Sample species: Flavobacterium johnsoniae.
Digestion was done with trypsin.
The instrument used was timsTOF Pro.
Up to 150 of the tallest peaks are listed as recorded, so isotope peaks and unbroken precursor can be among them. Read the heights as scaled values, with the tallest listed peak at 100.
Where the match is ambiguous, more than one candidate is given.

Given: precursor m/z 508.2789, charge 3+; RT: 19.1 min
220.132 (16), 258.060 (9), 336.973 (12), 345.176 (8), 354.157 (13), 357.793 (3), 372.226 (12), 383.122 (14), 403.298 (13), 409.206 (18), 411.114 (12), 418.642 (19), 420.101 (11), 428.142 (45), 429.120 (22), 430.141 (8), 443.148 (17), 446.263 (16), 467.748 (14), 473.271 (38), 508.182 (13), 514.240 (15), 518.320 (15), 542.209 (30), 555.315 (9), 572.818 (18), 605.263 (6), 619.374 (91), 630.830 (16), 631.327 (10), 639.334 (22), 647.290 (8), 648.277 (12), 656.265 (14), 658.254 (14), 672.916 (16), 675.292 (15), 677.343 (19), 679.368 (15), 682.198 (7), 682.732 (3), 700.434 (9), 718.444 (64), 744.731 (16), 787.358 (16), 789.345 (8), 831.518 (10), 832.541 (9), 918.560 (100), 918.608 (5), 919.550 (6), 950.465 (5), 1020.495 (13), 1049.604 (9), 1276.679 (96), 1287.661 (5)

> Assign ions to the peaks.
  403.298 y3
  518.320 y4
  619.374 y5
  718.444 y6
  831.518 y7
  918.560 y8
  1276.679 y11
  605.263 b5
  700.434 y6-H2O
  572.818 y10-NH3 2+
  679.368 y12-H2O 2+
  787.358 b7-H2O
  345.176 TDK internal
  372.226 DKK internal
  473.271 TDKK internal

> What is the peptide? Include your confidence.
1. FVDNESIVTDKKK (99%)

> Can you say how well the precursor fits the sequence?
Since the calculated m/z is 508.2752, the error works out to +7.2 ppm.

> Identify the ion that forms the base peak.
At m/z 918.560: y8, corresponding to the last 8 residues (SIVTDKKK), charge 1+.